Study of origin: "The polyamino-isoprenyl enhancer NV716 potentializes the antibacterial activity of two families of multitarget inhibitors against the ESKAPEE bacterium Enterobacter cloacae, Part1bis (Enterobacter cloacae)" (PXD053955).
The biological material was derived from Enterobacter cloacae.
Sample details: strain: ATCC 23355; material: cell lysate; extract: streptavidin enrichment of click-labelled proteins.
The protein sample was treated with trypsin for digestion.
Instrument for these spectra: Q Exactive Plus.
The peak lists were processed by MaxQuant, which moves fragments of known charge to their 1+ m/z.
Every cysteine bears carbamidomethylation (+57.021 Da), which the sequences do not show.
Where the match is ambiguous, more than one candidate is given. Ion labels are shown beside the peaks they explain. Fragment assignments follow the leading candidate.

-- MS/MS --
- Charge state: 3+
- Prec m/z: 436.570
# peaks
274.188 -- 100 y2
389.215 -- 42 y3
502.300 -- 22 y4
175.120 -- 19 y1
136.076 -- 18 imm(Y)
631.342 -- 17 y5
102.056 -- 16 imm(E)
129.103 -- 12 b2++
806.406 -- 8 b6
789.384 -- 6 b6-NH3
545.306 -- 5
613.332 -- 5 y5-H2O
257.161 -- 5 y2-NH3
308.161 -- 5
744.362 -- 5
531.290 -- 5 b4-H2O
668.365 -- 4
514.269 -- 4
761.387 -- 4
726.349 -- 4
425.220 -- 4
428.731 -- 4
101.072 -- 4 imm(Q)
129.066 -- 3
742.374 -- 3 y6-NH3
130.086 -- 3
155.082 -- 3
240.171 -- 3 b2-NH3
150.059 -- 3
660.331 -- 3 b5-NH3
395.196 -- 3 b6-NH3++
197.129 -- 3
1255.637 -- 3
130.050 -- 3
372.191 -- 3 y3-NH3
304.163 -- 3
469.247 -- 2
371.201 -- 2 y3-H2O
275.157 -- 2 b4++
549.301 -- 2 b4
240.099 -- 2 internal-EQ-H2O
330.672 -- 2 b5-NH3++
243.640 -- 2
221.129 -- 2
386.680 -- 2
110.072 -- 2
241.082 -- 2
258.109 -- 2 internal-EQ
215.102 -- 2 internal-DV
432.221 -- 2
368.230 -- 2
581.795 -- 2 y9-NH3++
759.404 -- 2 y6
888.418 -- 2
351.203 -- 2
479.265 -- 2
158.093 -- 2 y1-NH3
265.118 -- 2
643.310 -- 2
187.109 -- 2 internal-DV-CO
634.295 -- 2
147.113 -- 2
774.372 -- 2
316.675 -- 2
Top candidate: KKYEQEIDVR
Assignment confidence: confident, 99%
Elemental formula: C57H94N16O19
Theoretical neutral mass: 1306.6881 Da
Cleavages seen: 7 of 9
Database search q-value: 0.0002
Observed mass: 1306.688 Da
Residues whose order the peaks leave open: Y3-E4